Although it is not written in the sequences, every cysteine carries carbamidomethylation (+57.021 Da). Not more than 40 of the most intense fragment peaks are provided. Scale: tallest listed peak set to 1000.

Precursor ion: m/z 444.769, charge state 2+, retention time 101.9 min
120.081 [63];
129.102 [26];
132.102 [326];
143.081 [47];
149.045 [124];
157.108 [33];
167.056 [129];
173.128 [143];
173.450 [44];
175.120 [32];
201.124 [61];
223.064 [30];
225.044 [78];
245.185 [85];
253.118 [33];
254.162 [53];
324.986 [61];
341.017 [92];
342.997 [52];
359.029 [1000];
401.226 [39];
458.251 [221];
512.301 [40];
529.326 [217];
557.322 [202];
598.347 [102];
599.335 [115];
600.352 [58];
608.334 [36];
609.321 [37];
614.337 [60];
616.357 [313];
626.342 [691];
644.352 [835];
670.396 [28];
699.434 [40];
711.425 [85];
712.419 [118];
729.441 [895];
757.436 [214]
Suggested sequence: RPFGVSLL
Reliability: firm
Modified residues: none; Elemental formula: C42H69N11O10; Share of listed intensity explained: 61%; Bonds covered: 6 of 7; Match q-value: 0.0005; Measured neutral mass: 887.523 Da; Peptide ends: one end was not made by the enzyme; Order not shown by the fragments: R1-P2
Identified fragments: 132.102 y(1) | 245.185 y(2) | 254.162 b(2) | 401.226 b(3) | 458.251 b(4) | 557.322 b(5) | 644.352 b(6) | 757.436 b(7) | 626.342 b(6)-H2O | 529.326 a(5) | 616.357 a(6) | 729.441 a(7) | 120.081 immonium F

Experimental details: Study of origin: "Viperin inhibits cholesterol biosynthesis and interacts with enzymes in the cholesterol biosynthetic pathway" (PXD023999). Organism of origin: Homo sapiens. Digest: trypsin. Fragmentation: HCD; instrument: Orbitrap Fusion.